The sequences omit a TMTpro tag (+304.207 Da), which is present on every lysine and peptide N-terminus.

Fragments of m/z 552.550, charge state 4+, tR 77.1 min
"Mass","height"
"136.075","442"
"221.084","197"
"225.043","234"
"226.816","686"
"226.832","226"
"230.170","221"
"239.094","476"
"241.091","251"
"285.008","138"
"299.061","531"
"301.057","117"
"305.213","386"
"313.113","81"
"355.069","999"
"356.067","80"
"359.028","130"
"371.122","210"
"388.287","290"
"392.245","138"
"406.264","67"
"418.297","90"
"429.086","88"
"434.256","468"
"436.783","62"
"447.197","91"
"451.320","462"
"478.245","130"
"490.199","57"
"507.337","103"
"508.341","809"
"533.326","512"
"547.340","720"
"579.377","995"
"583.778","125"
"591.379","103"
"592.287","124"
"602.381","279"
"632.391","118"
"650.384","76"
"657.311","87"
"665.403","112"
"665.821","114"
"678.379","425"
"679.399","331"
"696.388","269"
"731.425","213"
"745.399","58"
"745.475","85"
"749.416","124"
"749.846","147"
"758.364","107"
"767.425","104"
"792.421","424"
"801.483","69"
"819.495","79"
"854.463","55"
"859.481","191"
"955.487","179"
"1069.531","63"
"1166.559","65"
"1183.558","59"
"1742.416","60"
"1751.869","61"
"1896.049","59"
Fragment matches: y1 +K = 451.320, y2 +G = 508.341, y3 +A = 579.377, b1 +E = 434.256, b2 +L = 547.340, b3 +M = 678.379, b4 +N = 792.421, b5 +Y = 955.487, b6 +N = 1069.531, a1 = 406.264, a3 = 650.384, internal NFNA = 447.197, imm Y = 136.075, tag ion = 305.213
Interpretation: ELMNYNNFNAIAGK
Reliability: 99%
Chemical formula: C86[13C]14H157N21[15N]4O28S; Calculated mass: 2206.1702 Da; Bond coverage: 9 of 13; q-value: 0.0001; Protein's organism: Bdellovibrio bacteriovorus; Order not shown by the fragments: N7-I11

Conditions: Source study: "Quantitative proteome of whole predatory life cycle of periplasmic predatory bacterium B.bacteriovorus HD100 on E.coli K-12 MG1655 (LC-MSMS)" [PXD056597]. Organism of origin: Bdellovibrio bacteriovorus HD100. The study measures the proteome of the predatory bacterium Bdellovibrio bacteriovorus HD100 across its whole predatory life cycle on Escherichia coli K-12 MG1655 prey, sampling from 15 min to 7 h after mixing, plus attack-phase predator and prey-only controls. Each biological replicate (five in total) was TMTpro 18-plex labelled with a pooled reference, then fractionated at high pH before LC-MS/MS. Cleaved with trypsin. Instrument for these spectra: Orbitrap Fusion Lumos.